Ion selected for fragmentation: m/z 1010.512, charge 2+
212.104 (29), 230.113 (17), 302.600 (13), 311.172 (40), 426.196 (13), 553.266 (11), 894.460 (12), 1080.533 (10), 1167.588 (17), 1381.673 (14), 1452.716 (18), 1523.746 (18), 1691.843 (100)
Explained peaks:
y4: 553.266
y7: 894.460
y8: 1080.533
y9: 1167.588
y11: 1381.673
y12: 1452.716
y13: 1523.746
y15: 1691.843
b2: 230.113
b2-H2O: 212.104
b3-H2O: 311.172
internal-PAAAD: 426.196
Match: QTVPAAADVSWELVYQSR (prob. 99%)
Modifications: none; Formula: C90H138N24O29; Share of listed intensity explained: 96%; Bond coverage: 9 of 17; Residues whose order the peaks leave open: Q1-T2, P4-A5, D8-V9, E12-V14, Y15-R18

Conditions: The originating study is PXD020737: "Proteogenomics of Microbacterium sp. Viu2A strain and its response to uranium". Sample source (organism): Microbacterium sp. Shotgun proteomics of the bacterium Microbacterium sp. Viu2A exposed to 10 µM uranyl nitrate versus an unexposed control. Cells were sampled 30 min, 4 h and 24 h after exposure, and proteins were identified against a database derived from the strain's complete genome. Conditions of this sample: strain: Viu2A. Cleavage enzyme: trypsin. Instrument for these spectra: Q Exactive HF.